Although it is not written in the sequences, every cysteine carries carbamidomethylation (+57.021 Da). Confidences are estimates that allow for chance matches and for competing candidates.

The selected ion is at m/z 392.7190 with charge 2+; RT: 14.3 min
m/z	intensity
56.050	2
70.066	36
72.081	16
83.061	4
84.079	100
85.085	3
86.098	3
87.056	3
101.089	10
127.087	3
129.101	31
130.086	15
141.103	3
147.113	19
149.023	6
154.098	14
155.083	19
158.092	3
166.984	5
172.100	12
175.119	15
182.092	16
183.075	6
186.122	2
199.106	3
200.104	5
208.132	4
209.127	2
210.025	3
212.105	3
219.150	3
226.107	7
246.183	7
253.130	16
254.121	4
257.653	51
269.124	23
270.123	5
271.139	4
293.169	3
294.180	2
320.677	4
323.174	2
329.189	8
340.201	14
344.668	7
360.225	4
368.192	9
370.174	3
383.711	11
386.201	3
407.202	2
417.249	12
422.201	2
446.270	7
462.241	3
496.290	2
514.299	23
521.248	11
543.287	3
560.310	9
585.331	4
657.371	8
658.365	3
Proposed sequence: QAAPGNVK
Estimated probability: 0.99
Close rivals: -
Formula: C33H57N11O11
Monoisotopic mass: 783.4239 Da
Mass error: -0.6 ppm
Intensity explained: 57%
Cleavages seen: 6 of 7
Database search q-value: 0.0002
Taxon: Streptococcus pneumoniae
Residues whose order the peaks leave open: Q1-A2
Ion assignments:
ion	m/z
P immonium	70.066
V immonium	72.081
N immonium	87.056
internal-PG-CO	127.087
y1-H2O	129.101
y1-NH3	130.086
y1	147.113
internal-PG	155.083
b2-H2O	182.092
b2-NH3	183.075
b2	200.104
y4++	209.127
y2	246.183
b3-H2O	253.130
y5++	257.653
internal-PGN	269.124
b3	271.139
y6++	293.169
a4	340.201
y3	360.225
b4	368.192
parent-H2O++	383.711
b5-H2O	407.202
y4	417.249
y5	514.299
b6-H2O	521.248
y6	585.331

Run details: Species in the dataset: Streptococcus pneumoniae TIGR4 and Streptococcus pneumoniae D39. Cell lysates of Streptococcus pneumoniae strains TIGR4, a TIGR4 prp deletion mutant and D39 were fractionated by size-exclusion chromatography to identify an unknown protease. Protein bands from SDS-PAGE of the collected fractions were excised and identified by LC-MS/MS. Sample conditions: strain: TIGR4; genotype: wild type; material: cell lysate; extract: size-exclusion fractions 4-5, >10 kDa, SDS-PAGE band. Enzymatic digestion was performed using trypsin. Tandem mass spectra were obtained on Q Exactive HF.